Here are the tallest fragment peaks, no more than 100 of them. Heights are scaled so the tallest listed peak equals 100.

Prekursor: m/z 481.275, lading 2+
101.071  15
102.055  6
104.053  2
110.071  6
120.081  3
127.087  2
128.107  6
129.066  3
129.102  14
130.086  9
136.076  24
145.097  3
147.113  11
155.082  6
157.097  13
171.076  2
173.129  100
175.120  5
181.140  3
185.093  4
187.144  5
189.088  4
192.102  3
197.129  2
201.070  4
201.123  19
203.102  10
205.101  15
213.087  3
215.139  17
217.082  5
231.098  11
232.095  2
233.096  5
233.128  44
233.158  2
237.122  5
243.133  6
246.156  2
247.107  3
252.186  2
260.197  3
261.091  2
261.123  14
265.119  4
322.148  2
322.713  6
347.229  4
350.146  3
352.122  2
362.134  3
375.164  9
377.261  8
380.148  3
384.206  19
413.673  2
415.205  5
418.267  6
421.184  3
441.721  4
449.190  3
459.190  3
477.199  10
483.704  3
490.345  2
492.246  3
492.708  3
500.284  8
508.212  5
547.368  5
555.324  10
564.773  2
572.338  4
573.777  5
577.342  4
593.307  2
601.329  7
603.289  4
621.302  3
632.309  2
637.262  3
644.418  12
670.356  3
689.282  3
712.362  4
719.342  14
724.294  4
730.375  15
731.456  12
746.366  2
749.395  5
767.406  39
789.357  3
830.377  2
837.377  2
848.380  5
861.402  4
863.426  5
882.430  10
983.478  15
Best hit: TESPGIPVR[Label:13C(6)]
Chance of being right: 85%
Theoretical neutral mass: 960.5336 Da | Cleavages seen: 6 of 8 | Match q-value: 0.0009 | Protein: Zinc finger protein 362 (ZNF362, Q5T0B9) | Residues: 408-416 | Organism: Homo sapiens | Order not fixed by the main ion series: T1-E2, P7-V8
Fragment ions:
y1 181.140
y3 377.261
y4 490.345
y5 547.368
y6 644.418
y6^2 322.713
y7 731.456
b2 231.098
b2-18 213.087
a2 203.102
Imm-E 102.055

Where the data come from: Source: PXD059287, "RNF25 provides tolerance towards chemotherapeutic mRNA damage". The sample was sourced from Homo sapiens. The study asks how cells tolerate RNA damage caused by the chemotherapeutic nucleoside analogue azacytidine, and identifies RNF25 as a resistance factor and GCN1/GCN2 as mediators of the integrated stress response. Triple-SILAC-labelled HAP1 cells of different genotypes (control AAVS, RNF25, GCN1 or GCN2 knockout) were treated with cytidine or azacytidine for 4 hours. Labels were pooled, and ubiquitylome (diGly) and phosphoproteome enrichments were analysed. Recorded for this sample: strain: HAP1; material: cells; dose: 5 µM; time: 4 hours; extract: diGly (ubiquitin remnant) peptide enrichment. The peptides come from proteins digested with trypsin. Note that the data were acquired on Q Exactive Plus with HCD fragmentation.